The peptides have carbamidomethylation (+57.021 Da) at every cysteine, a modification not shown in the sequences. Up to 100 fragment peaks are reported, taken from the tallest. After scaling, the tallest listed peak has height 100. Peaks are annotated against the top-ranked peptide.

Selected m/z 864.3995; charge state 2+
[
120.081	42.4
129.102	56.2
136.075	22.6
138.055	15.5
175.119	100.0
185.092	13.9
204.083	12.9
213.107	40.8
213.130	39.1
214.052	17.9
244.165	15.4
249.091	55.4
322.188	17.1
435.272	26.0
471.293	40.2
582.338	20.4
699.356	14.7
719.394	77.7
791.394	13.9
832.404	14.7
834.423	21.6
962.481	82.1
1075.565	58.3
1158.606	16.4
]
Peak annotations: 175.119 y1; 322.188 y2; 435.272 y3; 582.338 y4; 719.394 y5; 834.423 y6; 962.481 y7; 1075.565 y8; 249.091 b2; 1158.606 y9-CH4SO; 185.092 b2-CH4SO; 120.081 immonium F
Best hit: TM[Oxidation]EQM[Oxidation]IQDHFLFR (firm)
Mods: oxidation on M2 and oxidation on M5
Formula: C75H114N20O23S2
Error: +2.2 ppm
Matched intensity: 64%
From protein: Arginine kinase (DPMN_045310, A0A9D4I1A3)
Species: Dreissena polymorpha
Stretches of unproven order: T1-M2, E3-M5

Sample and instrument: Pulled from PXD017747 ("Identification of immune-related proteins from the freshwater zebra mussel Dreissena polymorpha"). Organism of origin: Dreissena polymorpha. Proteins were digested with trypsin. Recorded on Q Exactive HF.